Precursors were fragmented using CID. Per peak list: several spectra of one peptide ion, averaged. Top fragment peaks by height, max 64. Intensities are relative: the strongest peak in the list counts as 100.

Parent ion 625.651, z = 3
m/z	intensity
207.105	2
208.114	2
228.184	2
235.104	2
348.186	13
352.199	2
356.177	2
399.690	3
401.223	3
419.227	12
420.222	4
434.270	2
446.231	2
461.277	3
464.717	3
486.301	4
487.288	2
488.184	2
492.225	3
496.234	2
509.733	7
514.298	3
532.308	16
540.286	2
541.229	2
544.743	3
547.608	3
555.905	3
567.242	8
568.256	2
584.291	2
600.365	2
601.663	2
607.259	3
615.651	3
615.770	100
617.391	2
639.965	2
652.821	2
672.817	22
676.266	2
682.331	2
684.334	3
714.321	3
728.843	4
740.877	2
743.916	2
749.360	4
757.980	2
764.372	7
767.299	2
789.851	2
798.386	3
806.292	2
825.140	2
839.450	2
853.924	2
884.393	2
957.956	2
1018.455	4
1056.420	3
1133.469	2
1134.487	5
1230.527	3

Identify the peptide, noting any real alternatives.
SFIALLPN(+0.98)GYNTHVGDR
Chance of being right: 99%

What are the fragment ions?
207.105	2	a2
208.114	2	unknown
228.184	2	unknown
235.104	2	b2
348.186	13	b3
352.199	2	unknown
356.177	2	unknown
399.690	3	y7^2+
401.223	3	b4-H2O
419.227	12	b4
420.222	4	unknown
434.270	2	unknown
446.231	2	y4
461.277	3	unknown
464.717	3	unknown
486.301	4	unknown
487.288	2	unknown
488.184	2	unknown
492.225	3	unknown
496.234	2	unknown
509.733	7	y9^2+
514.298	3	b5-H2O
532.308	16	b5
540.286	2	unknown
541.229	2	unknown
544.743	3	unknown
547.608	3	y15^3+
555.905	3	unknown
567.242	8	y10^2+
568.256	2	unknown
584.291	2	unknown
600.365	2	unknown
601.663	2	unknown
607.259	3	y11-NH3^2+
615.651	3	unknown
615.770	100	y11^2+
617.391	2	unknown
639.965	2	unknown
652.821	2	unknown
672.817	22	unknown
676.266	2	unknown
682.331	2	unknown
684.334	3	y6
714.321	3	unknown
728.843	4	y13^2+
740.877	2	unknown
743.916	2	unknown
749.360	4	unknown
757.980	2	unknown
764.372	7	y14^2+
767.299	2	unknown
789.851	2	unknown
798.386	3	y7
806.292	2	unknown
825.140	2	unknown
839.450	2	b8-H2O
853.924	2	unknown
884.393	2	unknown
957.956	2	unknown
1018.455	4	y9
1056.420	3	unknown
1133.469	2	y10
1134.487	5	unknown
1230.527	3	y11